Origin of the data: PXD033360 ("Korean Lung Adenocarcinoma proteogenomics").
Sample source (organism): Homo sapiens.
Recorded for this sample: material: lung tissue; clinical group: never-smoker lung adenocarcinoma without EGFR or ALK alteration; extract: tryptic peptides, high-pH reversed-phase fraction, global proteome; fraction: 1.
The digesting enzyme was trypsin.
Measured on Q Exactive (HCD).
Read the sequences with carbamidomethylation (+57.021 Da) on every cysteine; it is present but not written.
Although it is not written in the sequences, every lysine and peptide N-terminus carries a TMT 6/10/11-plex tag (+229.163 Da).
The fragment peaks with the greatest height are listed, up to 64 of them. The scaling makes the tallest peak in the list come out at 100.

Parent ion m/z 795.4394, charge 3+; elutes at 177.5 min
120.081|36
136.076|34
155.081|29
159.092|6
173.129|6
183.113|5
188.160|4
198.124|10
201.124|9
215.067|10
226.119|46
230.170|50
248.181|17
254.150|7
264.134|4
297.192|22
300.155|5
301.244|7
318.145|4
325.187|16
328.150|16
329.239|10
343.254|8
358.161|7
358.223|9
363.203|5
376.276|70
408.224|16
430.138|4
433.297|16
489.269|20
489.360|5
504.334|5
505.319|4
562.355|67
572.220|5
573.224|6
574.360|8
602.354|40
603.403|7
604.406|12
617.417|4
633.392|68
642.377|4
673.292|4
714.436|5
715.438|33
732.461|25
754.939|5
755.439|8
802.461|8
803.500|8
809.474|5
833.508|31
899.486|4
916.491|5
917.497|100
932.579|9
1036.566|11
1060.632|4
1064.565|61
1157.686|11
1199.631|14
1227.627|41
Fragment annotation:
ion	m/z
immonium F	120.081
immonium Y	136.076
int. PG	155.081
immonium W	159.092
int. IS-28	173.129
int. IS-18	183.113
int. IS	201.124
int. PGA	226.119
cleaved tag	230.170
a1	301.244
int. YPG	318.145
int. PGAV	325.187
b1	329.239
y4-17(2+)	358.223
y1	376.276
b2	489.269
y2	562.355
a3	574.360
b3	602.354
y3	633.392
b4	715.438
y4	732.461
y5	833.508
b6-18	899.486
b6	917.497
y6	932.579
a7	1036.566
y8	1060.632
b7	1064.565
y9	1157.686
a8	1199.631
b8	1227.627
Rank 1: VCLISDFYPGAVTVAWK
Posterior probability: 99%
Modified residues: only the fixed ones
Chemical formula: C107[13C]8H176N22[15N]2O28S
Cleavages seen: 14 of 16
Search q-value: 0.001
Neutral mass: 2383.296 Da